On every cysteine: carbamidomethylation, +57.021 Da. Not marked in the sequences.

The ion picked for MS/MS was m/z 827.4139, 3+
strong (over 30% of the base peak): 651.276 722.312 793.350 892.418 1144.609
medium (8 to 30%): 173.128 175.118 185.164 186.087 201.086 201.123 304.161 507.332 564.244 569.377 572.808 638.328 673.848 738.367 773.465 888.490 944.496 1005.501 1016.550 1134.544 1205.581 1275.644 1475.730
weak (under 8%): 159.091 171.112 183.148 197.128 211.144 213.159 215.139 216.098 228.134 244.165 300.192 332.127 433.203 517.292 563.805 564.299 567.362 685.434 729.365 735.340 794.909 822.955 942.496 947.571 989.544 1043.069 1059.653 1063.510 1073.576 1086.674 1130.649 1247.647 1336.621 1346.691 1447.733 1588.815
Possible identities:
- SIVLRGFDQQMAELVAASMEER - near certain
Modified residues: none
Theoretical neutral mass: 2479.2199 Da
Precursor error: -0.0 ppm
Bond coverage: 18 of 21
Species: Drosophila melanogaster
Ions assigned: 175.118 is y1 | 304.161 is y2 | 433.203 is y3 | 564.244 is y4 | 651.276 is y5 | 722.312 is y6 | 793.350 is y7 | 892.418 is y8 | 1005.501 is y9 | 1134.544 is y10 | 1205.581 is y11 | 1336.621 is y12 | 201.123 is b2 | 300.192 is b3 | 569.377 is b5 | 773.465 is b7 | 888.490 is b8 | 1016.550 is b9 | 1144.609 is b10 | 572.808 is b10^2 | 1275.644 is b11 | 638.328 is b11^2 | 1346.691 is b12 | 673.848 is b12^2 | 1475.730 is b13 | 738.367 is b13^2 | 1588.815 is b14 | 794.909 is b14^2 | 563.805 is b10-18^2 | 564.299 is b10-17^2 | 729.365 is b13-18^2 | 173.128 is a2 | 1247.647 is a11 | 1447.733 is a13 | 171.112 is int(VA) | 185.164 is int(IV-28) | 201.086 is int(AE) | 213.159 is int(IV) | 332.127 is int(MAE)

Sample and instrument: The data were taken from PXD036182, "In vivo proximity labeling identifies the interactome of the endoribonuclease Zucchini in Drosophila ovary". The origin of the sample is Drosophila melanogaster. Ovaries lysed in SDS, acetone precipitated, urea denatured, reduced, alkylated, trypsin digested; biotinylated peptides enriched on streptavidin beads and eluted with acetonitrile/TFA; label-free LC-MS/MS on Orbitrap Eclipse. Conditions of this sample: material: ovary; genotype: transgenic Zucchini-TurboID; treatment: bait: Zucchini-TurboID; extract: streptavidin-enriched biotinylated peptides. Proteins were digested with trypsin. Instrument: Orbitrap Eclipse; fragmentation: HCD.